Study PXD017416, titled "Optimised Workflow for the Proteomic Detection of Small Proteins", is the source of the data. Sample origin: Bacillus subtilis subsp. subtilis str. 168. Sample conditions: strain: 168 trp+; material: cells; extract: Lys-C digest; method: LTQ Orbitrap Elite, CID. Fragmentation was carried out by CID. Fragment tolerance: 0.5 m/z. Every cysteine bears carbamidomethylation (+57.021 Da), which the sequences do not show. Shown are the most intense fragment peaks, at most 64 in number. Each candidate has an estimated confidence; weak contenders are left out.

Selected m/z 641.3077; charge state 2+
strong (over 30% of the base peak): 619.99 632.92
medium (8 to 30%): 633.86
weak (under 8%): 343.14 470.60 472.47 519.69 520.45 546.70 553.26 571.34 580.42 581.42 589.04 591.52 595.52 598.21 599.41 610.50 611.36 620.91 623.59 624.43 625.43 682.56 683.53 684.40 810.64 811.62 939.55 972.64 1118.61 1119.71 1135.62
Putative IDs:
#1 (carb)-GLEETERNYK (prob. 0.70)
#2 other (prob. 0.30)
Neutral mass: 1280.601 Da
Peak assignments:
y4	580.42